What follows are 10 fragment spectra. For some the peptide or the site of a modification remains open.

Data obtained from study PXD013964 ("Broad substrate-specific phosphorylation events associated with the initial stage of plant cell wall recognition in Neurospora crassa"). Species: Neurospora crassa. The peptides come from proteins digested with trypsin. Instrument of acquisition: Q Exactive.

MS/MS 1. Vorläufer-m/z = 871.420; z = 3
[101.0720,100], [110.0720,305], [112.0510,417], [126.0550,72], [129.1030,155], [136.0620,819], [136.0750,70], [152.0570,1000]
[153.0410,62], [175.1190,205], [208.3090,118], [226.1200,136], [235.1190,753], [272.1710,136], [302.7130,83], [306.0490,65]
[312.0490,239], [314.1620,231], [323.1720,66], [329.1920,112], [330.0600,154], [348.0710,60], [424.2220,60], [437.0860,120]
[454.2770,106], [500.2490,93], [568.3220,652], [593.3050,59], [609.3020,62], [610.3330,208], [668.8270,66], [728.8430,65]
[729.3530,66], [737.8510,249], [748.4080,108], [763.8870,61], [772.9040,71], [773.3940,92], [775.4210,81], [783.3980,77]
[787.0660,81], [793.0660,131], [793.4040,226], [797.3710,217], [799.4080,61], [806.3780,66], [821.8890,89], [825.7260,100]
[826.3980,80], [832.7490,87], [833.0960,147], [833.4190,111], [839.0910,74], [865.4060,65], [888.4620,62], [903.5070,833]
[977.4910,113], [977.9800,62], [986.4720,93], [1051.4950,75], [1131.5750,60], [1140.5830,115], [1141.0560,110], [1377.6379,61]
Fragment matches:
  175.1190 y_1
  272.1710 y_2
  329.1920 y_3
  610.3330 y_6
  903.5070 y_9
  825.7260 y_24+++
  235.1190 b_2
  986.4720 b_10
  593.3050 y_6-NH3
  977.4910 y_20-H3PO4++
  1140.5830 y_23-H3PO4++
  314.1620 b_3-H2O
  668.8270 b_13-H2O++
  806.3780 b_16-H3PO4++
  865.4060 precursor-H2O+++
  323.1720 internal PPQ
  424.2220 internal PPQT
  101.0720 Q immonium
  110.0720 H immonium
Sequence: HPPQTPSGPSRPDTSS(+79.97)PPVPPSGPR (0.30) / HPPQTPSGPS(+79.97)RPDTSSPPVPPSGPR (0.20) / HPPQTPS(+79.97)GPSRPDTSSPPVPPSGPR (0.20) / HPPQT(+79.97)PSGPSRPDTSSPPVPPSGPR (0.05)
The site of the modification is ambiguous.

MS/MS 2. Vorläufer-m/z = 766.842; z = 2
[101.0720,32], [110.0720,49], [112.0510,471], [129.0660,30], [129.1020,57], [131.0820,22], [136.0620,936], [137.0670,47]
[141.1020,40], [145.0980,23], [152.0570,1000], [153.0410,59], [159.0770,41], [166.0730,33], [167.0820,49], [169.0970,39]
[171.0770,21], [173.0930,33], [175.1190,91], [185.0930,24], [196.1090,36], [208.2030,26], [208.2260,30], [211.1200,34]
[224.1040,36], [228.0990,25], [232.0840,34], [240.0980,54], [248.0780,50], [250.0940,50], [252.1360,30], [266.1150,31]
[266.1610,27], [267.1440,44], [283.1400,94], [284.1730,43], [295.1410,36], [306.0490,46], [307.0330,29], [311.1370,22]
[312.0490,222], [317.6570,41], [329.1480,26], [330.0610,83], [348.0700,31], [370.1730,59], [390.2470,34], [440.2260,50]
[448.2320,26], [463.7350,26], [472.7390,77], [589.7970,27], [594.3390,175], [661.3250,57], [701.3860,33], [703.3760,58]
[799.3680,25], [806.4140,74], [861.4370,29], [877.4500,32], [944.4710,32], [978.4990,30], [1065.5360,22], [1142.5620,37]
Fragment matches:
  284.1730 y_2
  594.3390 y_6
  806.4140 y_8
  877.4500 y_9
  978.4990 y_10
  1065.5360 y_11
  129.1020 y_1-H2O
  266.1610 y_2-H2O
  267.1440 y_2-NH3
  169.0970 b_2-H3PO4
  283.1400 b_3-H3PO4
  370.1730 b_4-H3PO4
  110.0720 H immonium
Sequence: S(+79.97)VNSSTAPDPAAAHK (0.90)
Elemental formula: C60H98N19O26P | Species: Neurospora crassa | Stretches of unproven order: S1-S4, P8-D9, P10-A13, H14-K15

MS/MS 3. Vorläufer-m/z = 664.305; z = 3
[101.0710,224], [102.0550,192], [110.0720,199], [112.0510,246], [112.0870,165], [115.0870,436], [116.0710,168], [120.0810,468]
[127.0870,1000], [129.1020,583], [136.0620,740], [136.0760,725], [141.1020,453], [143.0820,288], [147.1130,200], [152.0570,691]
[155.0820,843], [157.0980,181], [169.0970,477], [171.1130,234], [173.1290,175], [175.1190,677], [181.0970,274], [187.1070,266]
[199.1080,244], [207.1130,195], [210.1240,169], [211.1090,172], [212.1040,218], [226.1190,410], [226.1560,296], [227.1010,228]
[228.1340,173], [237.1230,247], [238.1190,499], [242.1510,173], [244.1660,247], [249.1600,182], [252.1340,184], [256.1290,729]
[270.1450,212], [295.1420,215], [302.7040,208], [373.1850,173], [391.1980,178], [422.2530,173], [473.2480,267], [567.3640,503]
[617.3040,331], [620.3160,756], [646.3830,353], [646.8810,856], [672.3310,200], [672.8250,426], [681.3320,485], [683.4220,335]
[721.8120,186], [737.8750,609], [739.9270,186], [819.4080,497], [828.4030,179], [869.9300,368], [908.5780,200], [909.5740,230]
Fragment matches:
  175.1190 y_1
  473.2480 y_5
  620.3160 y_6
  155.0820 b_2
  256.1290 b_3
  617.3040 y_12-H3PO4++
  681.3320 y_13-H3PO4++
  721.8120 y_13-NH3++
  737.8750 y_14-H3PO4++
  819.4080 y_15-H3PO4++
  869.9300 y_16-H3PO4++
  238.1190 b_3-H2O
  127.0870 a_2
  228.1340 a_3
  212.1040 internal GGP
  101.0710 Q immonium
  112.0870 R-NH3 immonium
  120.0810 F immonium
  136.0760 Y immonium
Sequence: GPTYIQS(+79.97)VSRSDFGGPSR (0.50) / GPTYIQSVSRS(+79.97)DFGGPSR (0.25) / GPTYIQSVS(+79.97)RSDFGGPSR (0.15)
The site of the modification is ambiguous.
Species: Neurospora crassa

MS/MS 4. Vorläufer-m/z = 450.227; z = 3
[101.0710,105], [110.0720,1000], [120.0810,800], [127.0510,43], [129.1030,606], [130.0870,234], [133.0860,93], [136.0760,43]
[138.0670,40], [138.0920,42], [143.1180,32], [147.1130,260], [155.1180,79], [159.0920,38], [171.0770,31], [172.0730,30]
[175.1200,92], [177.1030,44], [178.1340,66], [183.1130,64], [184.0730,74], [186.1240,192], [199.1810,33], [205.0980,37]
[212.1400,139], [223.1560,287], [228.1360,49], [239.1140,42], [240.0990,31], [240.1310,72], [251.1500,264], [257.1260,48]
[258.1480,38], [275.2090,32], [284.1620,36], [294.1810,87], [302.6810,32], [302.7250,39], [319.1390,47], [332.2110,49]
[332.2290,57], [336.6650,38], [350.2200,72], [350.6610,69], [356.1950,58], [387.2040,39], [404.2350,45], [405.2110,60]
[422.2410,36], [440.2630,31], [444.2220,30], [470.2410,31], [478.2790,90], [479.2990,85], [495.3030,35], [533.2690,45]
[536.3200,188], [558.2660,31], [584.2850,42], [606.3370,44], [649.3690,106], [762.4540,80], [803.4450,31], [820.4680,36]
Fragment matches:
  147.1130 y_1
  275.2090 y_2
  332.2290 y_3
  479.2990 y_4
  536.3200 y_5
  820.4680 y_8
  129.1030 y_1-H2O
  130.0870 y_1-NH3
  803.4450 y_8-NH3
  171.0770 b_2-H3PO4
  284.1620 b_3-H3PO4
  444.2220 precursor-H2O+++
  319.1390 internal FGN
  120.0810 F immonium
Sequence: TS(+79.97)IFGNLGFGKK (0.70) / T(+79.97)SIFGNLGFGKK (0.25)
The site of the modification is ambiguous.
Species: Neurospora crassa

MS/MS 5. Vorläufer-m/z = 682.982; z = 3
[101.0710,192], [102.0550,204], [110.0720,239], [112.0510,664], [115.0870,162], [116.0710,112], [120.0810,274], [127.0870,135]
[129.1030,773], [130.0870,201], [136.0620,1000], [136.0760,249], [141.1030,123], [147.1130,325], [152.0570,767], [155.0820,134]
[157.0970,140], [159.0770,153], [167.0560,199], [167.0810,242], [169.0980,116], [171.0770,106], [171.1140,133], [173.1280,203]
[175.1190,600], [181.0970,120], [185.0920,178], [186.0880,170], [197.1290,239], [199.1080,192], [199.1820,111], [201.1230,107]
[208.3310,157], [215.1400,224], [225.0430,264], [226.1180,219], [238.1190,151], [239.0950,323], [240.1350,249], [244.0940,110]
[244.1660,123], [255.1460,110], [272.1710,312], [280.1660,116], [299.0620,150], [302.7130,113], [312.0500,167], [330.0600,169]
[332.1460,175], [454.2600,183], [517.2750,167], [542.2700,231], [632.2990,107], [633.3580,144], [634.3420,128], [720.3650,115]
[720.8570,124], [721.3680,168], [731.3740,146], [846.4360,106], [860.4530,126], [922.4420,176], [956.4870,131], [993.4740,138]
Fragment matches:
  175.1190 y_1
  517.2750 y_5
  632.2990 y_6
  731.3740 y_7
  956.4870 y_9
  542.2700 b_5
  922.4420 b_9-H3PO4
  993.4740 b_10-H3PO4
  101.0710 Q immonium
  102.0550 E immonium
Sequence: RGEQAPS(+79.97)VDAPQVDGLGDR (0.90)
Elemental formula: C80H132N27O34P | Species: Neurospora crassa | Stretches of unproven order: R1-A5, P6-A10, P11-Q12, G15-D18

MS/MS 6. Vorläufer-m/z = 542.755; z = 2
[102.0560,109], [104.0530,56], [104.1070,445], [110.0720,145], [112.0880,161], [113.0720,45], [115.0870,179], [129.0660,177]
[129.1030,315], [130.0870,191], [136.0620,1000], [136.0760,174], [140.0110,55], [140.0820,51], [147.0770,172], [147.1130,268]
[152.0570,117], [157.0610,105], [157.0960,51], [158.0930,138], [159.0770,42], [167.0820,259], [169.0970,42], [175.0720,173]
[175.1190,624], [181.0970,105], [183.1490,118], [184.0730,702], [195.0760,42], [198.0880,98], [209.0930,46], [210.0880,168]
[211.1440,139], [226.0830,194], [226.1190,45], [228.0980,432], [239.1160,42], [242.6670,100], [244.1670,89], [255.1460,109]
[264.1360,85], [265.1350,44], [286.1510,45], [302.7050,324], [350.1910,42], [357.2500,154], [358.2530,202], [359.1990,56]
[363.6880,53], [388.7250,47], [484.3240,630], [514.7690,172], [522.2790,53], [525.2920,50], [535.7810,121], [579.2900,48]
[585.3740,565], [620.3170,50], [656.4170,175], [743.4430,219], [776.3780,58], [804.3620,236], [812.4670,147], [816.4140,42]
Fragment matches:
  175.1190 y_1
  484.3240 y_4
  585.3740 y_5
  656.4170 y_6
  743.4430 y_7
  175.0720 b_2
  158.0930 y_1-NH3
  812.4670 y_8-H3PO4
  157.0610 b_2-H2O
  147.0770 a_2
  112.0880 R-NH3 immonium
Sequence: SSS(+79.97)SATPIVR (0.90)
Elemental formula: C41H74N13O19P | Species: Neurospora crassa | Stretches of unproven order: P7-V9

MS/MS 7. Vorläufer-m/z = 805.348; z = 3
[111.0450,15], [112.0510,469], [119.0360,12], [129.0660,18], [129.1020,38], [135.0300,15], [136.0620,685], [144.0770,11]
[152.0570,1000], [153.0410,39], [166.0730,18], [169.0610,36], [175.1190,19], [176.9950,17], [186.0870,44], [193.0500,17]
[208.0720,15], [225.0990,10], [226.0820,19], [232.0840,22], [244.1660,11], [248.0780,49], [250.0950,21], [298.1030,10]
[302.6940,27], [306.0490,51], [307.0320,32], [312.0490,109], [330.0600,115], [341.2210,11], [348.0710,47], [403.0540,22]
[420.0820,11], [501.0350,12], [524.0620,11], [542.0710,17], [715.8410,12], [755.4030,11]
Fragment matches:
  175.1190 y_1
  186.0870 b_2
  169.0610 b_2-NH3
  298.1030 b_3-NH3
Sequence: GQEGETGNVDT(+79.97)PTKEQAM(+15.99)AAQR (0.40) / GQEGETGNVDTPT(+79.97)KEQAM(+15.99)AAQR (0.10) / GQEGET(+79.97)GNVDTPTKEQAM(+15.99)AAQR (0.05)
The site of the modification is ambiguous.

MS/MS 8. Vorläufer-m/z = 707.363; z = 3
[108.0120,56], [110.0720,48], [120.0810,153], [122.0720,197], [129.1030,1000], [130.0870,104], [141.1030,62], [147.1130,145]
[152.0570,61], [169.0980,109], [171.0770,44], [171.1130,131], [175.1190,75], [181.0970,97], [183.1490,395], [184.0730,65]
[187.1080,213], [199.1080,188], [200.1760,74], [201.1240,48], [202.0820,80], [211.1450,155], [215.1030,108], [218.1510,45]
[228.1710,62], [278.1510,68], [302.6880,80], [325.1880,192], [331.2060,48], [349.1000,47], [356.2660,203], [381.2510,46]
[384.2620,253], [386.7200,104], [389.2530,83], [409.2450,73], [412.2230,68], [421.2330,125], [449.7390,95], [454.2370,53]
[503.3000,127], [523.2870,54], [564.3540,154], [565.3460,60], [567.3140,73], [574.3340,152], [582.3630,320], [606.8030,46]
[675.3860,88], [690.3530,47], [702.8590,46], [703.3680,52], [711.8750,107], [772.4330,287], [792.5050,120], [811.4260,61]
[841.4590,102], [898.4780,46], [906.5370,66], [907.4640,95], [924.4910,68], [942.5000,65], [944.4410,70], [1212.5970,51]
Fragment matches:
  147.1130 y_1
  389.2530 y_4
  503.3000 y_5
  574.3340 y_6
  675.3860 y_7
  772.4330 y_8
  386.7200 y_8++
  228.1710 b_2
  384.2620 b_4
  582.3630 b_6
  792.5050 b_8
  906.5370 b_9
  129.1030 y_1-H2O
  130.0870 y_1-NH3
  841.4590 y_9-H3PO4
  421.2330 y_9-H3PO4++
  942.5000 y_10-H3PO4
  211.1450 b_2-NH3
  564.3540 b_6-H2O
  331.2060 b_7-H2O++
  200.1760 a_2
  356.2660 a_4
  325.1880 internal PIN
  409.2450 internal PTPI
  412.2230 internal PINS
  523.2870 internal PTPIN
Sequence: KVGVPTPINSSTS(+79.97)PTANGGKK (0.98)
Elemental formula: C87H151N26O33P | Species: Neurospora crassa | Stretches of unproven order: K1-V2, G3-V4, P5-T6, P7-I8, S10-S13, G18-K20

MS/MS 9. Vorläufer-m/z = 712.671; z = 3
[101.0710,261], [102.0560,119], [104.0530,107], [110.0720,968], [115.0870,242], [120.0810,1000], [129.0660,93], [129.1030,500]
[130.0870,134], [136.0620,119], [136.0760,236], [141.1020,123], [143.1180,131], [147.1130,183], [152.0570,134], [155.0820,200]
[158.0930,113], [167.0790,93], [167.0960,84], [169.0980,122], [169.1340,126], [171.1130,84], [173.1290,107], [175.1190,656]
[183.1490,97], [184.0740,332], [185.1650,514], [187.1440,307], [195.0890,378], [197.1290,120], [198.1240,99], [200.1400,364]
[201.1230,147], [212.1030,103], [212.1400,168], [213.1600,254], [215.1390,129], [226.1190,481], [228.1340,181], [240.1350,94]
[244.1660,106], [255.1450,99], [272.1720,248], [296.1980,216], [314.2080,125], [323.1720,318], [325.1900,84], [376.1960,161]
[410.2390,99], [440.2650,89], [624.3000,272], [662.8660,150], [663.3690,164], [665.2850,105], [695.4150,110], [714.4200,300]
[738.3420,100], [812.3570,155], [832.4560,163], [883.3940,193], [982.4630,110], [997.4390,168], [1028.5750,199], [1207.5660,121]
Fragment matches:
  175.1190 y_1
  832.4560 y_8
  1028.5750 y_10
  195.0890 b_2
  158.0930 y_1-NH3
  167.0960 a_2
  102.0560 E immonium
  110.0720 H immonium
Sequence: HGPINGNNHS(+79.97)PVTAAETALR (0.60)

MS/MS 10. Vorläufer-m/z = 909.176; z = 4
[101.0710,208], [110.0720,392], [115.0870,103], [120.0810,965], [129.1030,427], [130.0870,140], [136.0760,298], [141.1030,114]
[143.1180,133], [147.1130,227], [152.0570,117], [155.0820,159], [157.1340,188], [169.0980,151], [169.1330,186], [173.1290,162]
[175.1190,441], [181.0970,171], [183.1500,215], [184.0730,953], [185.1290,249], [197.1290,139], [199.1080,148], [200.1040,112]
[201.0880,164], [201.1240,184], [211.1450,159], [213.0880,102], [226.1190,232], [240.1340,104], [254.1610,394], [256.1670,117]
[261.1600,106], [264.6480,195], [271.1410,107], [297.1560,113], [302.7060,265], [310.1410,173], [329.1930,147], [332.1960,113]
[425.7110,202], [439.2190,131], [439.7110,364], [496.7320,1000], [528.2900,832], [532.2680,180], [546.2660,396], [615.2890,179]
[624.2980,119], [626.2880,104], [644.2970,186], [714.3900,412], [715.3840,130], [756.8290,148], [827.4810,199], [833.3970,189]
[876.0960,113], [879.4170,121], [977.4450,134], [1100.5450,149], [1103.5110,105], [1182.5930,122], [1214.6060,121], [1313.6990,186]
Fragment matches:
  175.1190 y_1
  528.2900 y_6
  264.6480 y_6++
  714.3900 y_8
  827.4810 y_9
  1313.6990 y_13
  644.2970 b_6
  439.7110 b_8++
  496.7320 b_9++
  546.2660 b_10++
  626.2880 b_6-H2O
  624.2980 b_12-H3PO4++
  155.0820 internal PG
  169.1330 internal PV-CO
  173.1290 internal VT-CO
  181.0970 internal PT-H2O
  197.1290 internal PV
  199.1080 internal PT
  200.1040 internal GAA
  201.1240 internal VT
  213.0880 internal DP
  226.1190 internal PQ
  254.1610 internal RP
  261.1600 internal FL
  297.1560 internal PGAA
  101.0710 Q immonium
  110.0720 H immonium
  120.0810 F immonium
  136.0760 Y immonium
Sequence: DSRPTSPHNVSS(+79.97)PVTYRPM(+15.99)DPQNFLSVPGAAGR (0.55) / DSRPTSPHNVS(+79.97)SPVTYRPM(+15.99)DPQNFLSVPGAAGR (0.20) / DSRPTSPHNVSSPVTY(+79.97)RPM(+15.99)DPQNFLSVPGAAGR (0.15)
The site of the modification is ambiguous.
Species: Neurospora crassa